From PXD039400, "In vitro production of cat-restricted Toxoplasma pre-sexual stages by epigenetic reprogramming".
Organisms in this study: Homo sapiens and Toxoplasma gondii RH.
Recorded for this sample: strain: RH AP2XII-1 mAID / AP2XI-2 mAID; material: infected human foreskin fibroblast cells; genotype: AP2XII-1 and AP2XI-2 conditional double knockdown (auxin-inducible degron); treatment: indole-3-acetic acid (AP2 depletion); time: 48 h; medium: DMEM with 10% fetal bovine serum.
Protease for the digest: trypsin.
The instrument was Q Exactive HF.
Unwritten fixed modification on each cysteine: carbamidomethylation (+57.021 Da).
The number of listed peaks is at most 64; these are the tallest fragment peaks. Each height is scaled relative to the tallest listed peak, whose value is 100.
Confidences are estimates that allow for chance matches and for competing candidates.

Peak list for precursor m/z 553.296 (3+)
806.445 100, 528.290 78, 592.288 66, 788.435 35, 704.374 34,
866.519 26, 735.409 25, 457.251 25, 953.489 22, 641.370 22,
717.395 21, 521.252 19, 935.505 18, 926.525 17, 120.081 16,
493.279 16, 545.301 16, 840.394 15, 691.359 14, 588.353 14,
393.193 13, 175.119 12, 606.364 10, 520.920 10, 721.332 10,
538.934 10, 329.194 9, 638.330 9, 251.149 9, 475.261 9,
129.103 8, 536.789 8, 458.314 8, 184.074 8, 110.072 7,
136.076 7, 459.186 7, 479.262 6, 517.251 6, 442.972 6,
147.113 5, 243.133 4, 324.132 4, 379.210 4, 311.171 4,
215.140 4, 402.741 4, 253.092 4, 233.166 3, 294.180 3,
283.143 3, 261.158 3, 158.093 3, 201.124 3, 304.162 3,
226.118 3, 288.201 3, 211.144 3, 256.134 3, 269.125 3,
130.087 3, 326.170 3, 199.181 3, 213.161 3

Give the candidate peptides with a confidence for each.
- EIIHLEAFLAQAM[Oxidation]R (confidence 0.99)

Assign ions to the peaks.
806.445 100 b(7), 528.290 78 y(5)-CH4SO, 592.288 66 y(5), 788.435 35 b(7)-H2O, 704.374 34 n/a,
866.519 26 n/a, 735.409 25 b(6), 457.251 25 y(4)-CH4SO, 953.489 22 n/a, 641.370 22 n/a,
717.395 21 b(6)-H2O, 521.252 19 y(4), 935.505 18 b(8)-H2O, 926.525 17 n/a, 120.081 16 immonium F,
493.279 16 b(4), 545.301 16 n/a, 840.394 15 n/a, 691.359 14 n/a, 588.353 14 b(5)-H2O,
393.193 13 y(3), 175.119 12 y(1), 606.364 10 b(5), 520.920 10 n/a, 721.332 10 n/a,
538.934 10 n/a, 329.194 9 y(3)-CH4SO, 638.330 9 n/a, 251.149 9 int IH, 475.261 9 n/a,
129.103 8 n/a, 536.789 8 n/a, 458.314 8 n/a, 184.074 8 n/a, 110.072 7 immonium H,
136.076 7 n/a, 459.186 7 n/a, 479.262 6 n/a, 517.251 6 n/a, 442.972 6 n/a,
147.113 5 n/a, 243.133 4 b(2), 324.132 4 n/a, 379.210 4 n/a, 311.171 4 n/a,
215.140 4 a(2), 402.741 4 n/a, 253.092 4 n/a, 233.166 3 n/a, 294.180 3 n/a,
283.143 3 n/a, 261.158 3 n/a, 158.093 3 y(1)-NH3, 201.124 3 n/a, 304.162 3 n/a,
226.118 3 n/a, 288.201 3 n/a, 211.144 3 n/a, 256.134 3 n/a, 269.125 3 n/a,
130.087 3 n/a, 326.170 3 n/a, 199.181 3 n/a, 213.161 3 n/a